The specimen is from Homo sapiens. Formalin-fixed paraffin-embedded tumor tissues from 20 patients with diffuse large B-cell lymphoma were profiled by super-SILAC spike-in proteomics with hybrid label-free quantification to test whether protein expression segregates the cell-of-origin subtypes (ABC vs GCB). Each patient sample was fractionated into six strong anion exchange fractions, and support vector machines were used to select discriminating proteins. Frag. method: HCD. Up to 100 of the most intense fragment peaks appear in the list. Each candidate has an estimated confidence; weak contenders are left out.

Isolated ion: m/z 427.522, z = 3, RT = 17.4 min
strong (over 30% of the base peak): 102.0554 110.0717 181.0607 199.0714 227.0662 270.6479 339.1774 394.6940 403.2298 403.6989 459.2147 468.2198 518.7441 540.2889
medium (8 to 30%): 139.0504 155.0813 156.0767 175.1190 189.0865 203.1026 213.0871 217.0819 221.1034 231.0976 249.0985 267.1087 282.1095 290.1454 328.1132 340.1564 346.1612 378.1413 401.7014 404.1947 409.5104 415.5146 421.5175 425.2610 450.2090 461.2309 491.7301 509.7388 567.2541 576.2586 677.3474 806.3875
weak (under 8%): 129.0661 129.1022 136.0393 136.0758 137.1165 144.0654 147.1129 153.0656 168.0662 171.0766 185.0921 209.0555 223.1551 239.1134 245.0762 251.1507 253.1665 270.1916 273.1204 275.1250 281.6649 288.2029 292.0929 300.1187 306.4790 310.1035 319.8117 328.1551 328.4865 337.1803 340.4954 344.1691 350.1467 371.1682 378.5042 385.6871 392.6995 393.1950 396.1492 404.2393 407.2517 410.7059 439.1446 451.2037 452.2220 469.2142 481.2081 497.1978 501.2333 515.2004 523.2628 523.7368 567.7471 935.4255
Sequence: EDTEEHHLRD
Certainty: 0.99
Runners-up: none found
Modified residues: none
Elemental formula: C51H77N17O22
Monoisotopic mass: 1279.5429 Da
Matched intensity: 66%
Backbone bonds with an ion: 8 of 9
Neutral mass: 1279.544 Da
Assignments: 540.2889 -> y4+; 459.2147 -> y7-H2O++; 518.7441 -> y8++; 339.1774 -> y5++; 110.0717 -> immonium H; 403.2298 -> y3+; 394.6940 -> y6-H2O++; 468.2198 -> y7++; 227.0662 -> b2-H2O+; 403.6989 -> y6++; 102.0554 -> a1+; 270.6479 -> y4++; 290.1454 -> y2+; 677.3474 -> y5+; 576.2586 -> y9++; 509.7388 -> y8-H2O++; 231.0976 -> internal-TE; 267.1087 -> internal-EH; 203.1026 -> internal-TE-CO; 217.0819 -> a2+; 806.3875 -> y6+; 249.0985 -> internal-EH-H2O; 421.5175 -> precursor-H2O+++; 328.1132 -> b3-H2O+; 378.1413 -> internal-EEH-H2O; 567.2541 -> y9-H2O++; 213.0871 -> internal-TE-H2O; 523.2628 -> y4-NH3+; 245.0762 -> b2+; 396.1492 -> internal-EEH; 251.1507 -> internal-HL; 935.4255 -> y7+; 567.7471 -> y9-NH3++; 273.1204 -> y2-NH3+; 407.2517 -> internal-HLR; 275.1250 -> internal-HH; 239.1134 -> internal-EH-CO; 497.1978 -> internal-TEEH; 270.1916 -> internal-LR; 223.1551 -> internal-HL-CO